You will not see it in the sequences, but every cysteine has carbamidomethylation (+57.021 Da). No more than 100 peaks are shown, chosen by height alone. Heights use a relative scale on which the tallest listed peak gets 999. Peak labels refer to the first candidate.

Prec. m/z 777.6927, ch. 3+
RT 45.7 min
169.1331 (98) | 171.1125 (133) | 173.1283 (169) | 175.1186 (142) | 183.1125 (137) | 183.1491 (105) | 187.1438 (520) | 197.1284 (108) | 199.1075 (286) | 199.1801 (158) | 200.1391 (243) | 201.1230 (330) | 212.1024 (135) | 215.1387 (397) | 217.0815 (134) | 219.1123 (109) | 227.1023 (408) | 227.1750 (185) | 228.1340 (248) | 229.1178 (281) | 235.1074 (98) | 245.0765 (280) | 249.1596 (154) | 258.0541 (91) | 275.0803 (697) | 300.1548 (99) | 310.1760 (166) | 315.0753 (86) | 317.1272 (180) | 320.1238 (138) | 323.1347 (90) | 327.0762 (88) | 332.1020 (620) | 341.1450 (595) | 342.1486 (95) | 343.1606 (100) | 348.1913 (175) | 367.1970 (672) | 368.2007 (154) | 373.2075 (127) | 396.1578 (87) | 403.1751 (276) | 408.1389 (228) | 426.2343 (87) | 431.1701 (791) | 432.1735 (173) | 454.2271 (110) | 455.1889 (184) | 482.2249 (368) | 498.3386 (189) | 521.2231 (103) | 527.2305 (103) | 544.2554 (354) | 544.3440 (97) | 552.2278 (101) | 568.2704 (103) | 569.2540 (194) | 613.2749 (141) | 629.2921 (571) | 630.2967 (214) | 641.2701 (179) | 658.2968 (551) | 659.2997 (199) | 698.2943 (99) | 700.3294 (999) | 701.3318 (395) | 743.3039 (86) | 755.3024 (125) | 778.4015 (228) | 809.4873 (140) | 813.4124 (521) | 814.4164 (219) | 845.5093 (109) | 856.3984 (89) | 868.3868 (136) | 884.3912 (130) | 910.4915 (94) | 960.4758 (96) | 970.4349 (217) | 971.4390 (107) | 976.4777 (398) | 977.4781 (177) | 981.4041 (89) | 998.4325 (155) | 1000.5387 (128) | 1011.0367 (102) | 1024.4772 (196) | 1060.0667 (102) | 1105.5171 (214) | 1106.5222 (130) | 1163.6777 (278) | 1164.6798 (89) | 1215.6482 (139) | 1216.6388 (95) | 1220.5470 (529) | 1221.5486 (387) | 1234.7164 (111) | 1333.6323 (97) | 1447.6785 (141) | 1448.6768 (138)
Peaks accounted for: 199.1075 int(PE-CO) | 200.1391 int(IN-CO) | 201.1230 int(ID-CO) | 212.1024 int(NP) | 217.0815 int(DE-CO) | 219.1123 int(AF) | 227.1023 int(PE) | 228.1340 int(IN) | 229.1178 int(ID) | 245.0765 int(DE) | 258.0541 b2-NH3 | 275.0803 b2 | 310.1760 y2 | 315.0753 b3-NH3 | 317.1272 int(CGV) | 320.1238 int(FDG) | 323.1347 int(NPE-H2O) | 332.1020 b3 | 341.1450 int(NPE) | 342.1486 int(NPE) isotope | 343.1606 int(NID) | 348.1913 int(YIA) | 367.1970 y3 | 368.2007 y3 isotope | 403.1751 a4 | 408.1389 int(DEY) | 431.1701 b4 | 432.1735 b4 isotope | 454.2271 int(INPE) | 455.1889 int(NPEN) | 482.2249 y4 | 521.2231 int(IDEY) | 527.2305 b5-NH3 | 544.2554 b5 | 569.2540 int(PENID) | 629.2921 y5 | 630.2967 y5 isotope | 641.2701 b6-NH3 | 658.2968 b6 | 659.2997 b6 isotope | 698.2943 int(PENIDE) | 700.3294 y6 | 701.3318 y6 isotope | 813.4124 y7 | 814.4164 y7 isotope | 856.3984 a8 | 884.3912 b8 | 970.4349 a9 | 971.4390 a9 isotope | 976.4777 y8 | 977.4781 y8 isotope | 981.4041 b9-NH3 | 998.4325 b9 | 1105.5171 y9 | 1106.5222 y9 isotope | 1220.5470 y10 | 1221.5486 y10 isotope | 1333.6323 y11 | 1447.6785 y12 | 1448.6768 y12 isotope
Peptide: NCGVINPENIDEYIAFDGYK, probability 99%
Chemical formula: C103H151N25O35S; Calculated mass: 2330.0525 Da; Precursor error: +1.6 ppm; Protein: NADH dehydrogenase (Quinone) (Cthe_0341, A3DCA0); Position in protein: 121-140; Protein's organism: Acetivibrio thermocellus; Observed mass: 2330.056 Da

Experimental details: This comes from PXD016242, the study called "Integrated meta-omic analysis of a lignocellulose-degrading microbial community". Recorded for this sample: organism: SEM1b microbial consortium (Ruminiclostridium thermocellum, Coprothermobacter proteolyticus, Methanothermobacter thermautotrophicus and others); material: cells from culture; medium: spruce cellulose medium; time: 13 h. The proteins had been digested by trypsin. The peptide ions were fragmented by HCD; the mass spectrometer was Q Exactive.